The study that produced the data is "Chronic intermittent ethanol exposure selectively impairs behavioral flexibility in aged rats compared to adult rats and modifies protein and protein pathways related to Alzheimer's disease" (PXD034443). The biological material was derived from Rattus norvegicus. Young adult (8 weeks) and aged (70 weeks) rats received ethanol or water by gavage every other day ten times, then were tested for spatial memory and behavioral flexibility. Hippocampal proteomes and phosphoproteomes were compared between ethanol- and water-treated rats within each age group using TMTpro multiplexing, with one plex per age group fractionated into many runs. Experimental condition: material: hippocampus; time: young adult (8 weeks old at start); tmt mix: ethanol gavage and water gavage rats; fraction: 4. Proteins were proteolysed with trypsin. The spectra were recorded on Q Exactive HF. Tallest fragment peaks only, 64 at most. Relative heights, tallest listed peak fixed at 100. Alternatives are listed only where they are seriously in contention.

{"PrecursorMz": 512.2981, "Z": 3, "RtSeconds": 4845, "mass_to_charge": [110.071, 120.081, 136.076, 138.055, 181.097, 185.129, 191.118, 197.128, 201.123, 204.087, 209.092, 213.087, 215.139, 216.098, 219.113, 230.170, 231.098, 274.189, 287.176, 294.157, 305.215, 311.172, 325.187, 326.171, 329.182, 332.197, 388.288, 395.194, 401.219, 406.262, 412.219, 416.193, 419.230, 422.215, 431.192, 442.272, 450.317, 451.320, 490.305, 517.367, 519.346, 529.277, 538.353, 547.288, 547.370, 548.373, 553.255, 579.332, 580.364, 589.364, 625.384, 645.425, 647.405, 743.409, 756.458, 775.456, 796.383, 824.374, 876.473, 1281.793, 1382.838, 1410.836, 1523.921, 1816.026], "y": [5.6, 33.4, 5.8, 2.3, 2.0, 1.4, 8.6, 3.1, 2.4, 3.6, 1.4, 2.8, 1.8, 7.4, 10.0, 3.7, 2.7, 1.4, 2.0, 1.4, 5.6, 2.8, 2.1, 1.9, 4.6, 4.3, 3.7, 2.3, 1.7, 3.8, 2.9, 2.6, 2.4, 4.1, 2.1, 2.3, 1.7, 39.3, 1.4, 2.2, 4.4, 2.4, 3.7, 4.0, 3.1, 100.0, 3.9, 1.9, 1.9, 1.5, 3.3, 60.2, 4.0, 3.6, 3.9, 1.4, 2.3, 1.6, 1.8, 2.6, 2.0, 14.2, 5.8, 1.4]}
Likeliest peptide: FALSQLTEPPK[TMTpro]
Conf.: confident, 99%
Modifications: a TMTpro tag on K11
Formula: C65[13C]7H116N14[15N]2O20
Backbone bonds with an ion: 7 of 10
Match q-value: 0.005
Organism: Rattus norvegicus
Observed mass: 1533.872 Da
Annotation:
- imm(F), 120.08
- internal AL, 185.13
- a2, 191.12
- internal LT-H2O, 197.13
- internal LS, 201.12
- internal TE-H2O, 213.09
- internal LT, 215.14
- internal SQ, 216.10
- b2, 219.11
- internal TE, 231.10
- cleaved tag, 305.22
- internal LSQ-H2O, 311.17
- internal LSQ, 329.18
- b3, 332.20
- b4-H2O, 401.22
- b4, 419.23
- y1, 451.32
- b5-H2O, 529.28
- b5, 547.29
- y2, 548.37
- y3, 645.43
- b7-H2O, 743.41
- y4-H2O, 756.46